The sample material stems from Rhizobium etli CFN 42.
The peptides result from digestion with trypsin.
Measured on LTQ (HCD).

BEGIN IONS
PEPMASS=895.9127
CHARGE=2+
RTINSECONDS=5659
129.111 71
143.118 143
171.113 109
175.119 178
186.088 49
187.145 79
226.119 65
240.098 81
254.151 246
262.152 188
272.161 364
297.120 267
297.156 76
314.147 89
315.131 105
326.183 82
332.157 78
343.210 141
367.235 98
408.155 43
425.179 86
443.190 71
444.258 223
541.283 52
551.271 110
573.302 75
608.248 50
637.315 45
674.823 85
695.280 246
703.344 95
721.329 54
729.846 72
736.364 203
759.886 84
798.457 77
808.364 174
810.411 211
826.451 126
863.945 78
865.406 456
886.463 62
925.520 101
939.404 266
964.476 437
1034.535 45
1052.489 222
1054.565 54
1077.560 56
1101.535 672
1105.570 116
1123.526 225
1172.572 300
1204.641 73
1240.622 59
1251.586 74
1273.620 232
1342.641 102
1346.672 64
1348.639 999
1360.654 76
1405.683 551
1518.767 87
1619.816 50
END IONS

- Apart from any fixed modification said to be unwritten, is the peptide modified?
  Yes (carbamidomethylation on C12).

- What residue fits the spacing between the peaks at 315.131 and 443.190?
  Observed difference: 128.059. Matching residue: glutamine (Q). Residue mass: 128.059.

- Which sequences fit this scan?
  EGQQPQALMISC[+57.0215]ADSR
Confidence in the match: 99%
Also possible: none

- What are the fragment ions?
  175.119 [y1]; 262.152 [y2]; 297.120 [b3-H2O]; 297.156 [internal-PQA]; 314.147 [internal-GQQ]; 315.131 [b3]; 425.179 [b4-H2O]; 443.190 [b4]; 541.283 [internal-PQALM]; 608.248 [y5]; 674.823 [y12^2]; 695.280 [y6]; 721.329 [b7-H2O]; 729.846 [y13-H2O^2]; 808.364 [y7]; 939.404 [y8]; 1052.489 [y9]; 1123.526 [y10]; 1251.586 [y11]; 1348.639 [y12]

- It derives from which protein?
  Carbonic anhydrase (RHE_CH01064, Q2KBB4), residues 29 to 44.